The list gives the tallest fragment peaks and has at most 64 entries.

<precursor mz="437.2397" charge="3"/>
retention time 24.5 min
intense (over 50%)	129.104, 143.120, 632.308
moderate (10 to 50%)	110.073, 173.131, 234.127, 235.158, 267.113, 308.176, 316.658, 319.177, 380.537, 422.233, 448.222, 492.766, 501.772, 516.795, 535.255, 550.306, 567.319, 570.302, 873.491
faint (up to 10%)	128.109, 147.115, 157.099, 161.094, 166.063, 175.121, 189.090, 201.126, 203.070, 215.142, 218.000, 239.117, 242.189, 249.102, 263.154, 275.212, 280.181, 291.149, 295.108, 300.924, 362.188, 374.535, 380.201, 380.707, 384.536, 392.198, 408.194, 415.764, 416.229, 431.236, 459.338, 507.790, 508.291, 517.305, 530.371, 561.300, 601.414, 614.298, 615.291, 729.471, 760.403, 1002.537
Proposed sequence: [+57.0215]-LHELKPSEGSR - moderate, 75%; or LH[+57.0215]ELKPSEGSR - very weak, 5%
Positional isomers that this scan does not fully resolve.
Protein match: Large ribosomal subunit protein uL15 (rplO, A0A1D2LJQ8)
Residues: 3-13
Protein's organism: Brochothrix thermosphacta
Neutral mass: 1308.697 Da
Marked peaks for the leading candidate:
* 175.121 = y1+
* 319.177 = y3+
* 448.222 = y4+
* 535.255 = y5+
* 632.308 = y6+
* 316.658 = y6++
* 760.403 = y7+
* 380.707 = y7++
* 873.491 = y8+
* 1002.537 = y9+
* 501.772 = y9++
* 570.302 = y10++
* 380.537 = y10+++
* 308.176 = b2+
* 550.306 = b4+
* 614.298 = y6-H2O+
* 492.766 = y9-H2O++
* 561.300 = y10-H2O++
* 143.120 = a1+
* 280.181 = a2+
* 431.236 = p-H2O+++
* 239.117 = internal HE-CO
* 242.189 = internal LK
* 249.102 = internal HE-H2O
* 267.113 = internal HE
* 362.188 = internal HEL-H2O
* 380.201 = internal HEL
* 508.291 = internal HELK
* 110.073 = imm H

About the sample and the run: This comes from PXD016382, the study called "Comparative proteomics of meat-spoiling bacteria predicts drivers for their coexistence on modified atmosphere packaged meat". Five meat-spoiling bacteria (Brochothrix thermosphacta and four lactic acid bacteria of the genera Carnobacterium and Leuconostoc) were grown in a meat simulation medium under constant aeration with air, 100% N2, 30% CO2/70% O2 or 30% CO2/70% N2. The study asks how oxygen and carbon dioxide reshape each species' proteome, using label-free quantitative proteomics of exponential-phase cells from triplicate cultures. Experimental condition: material: bacterial cells; medium: meat simulation medium; time: exponential growth phase. The digesting enzyme was trypsin. MS2 spectra: HCD, acquired on Q Exactive HF-X.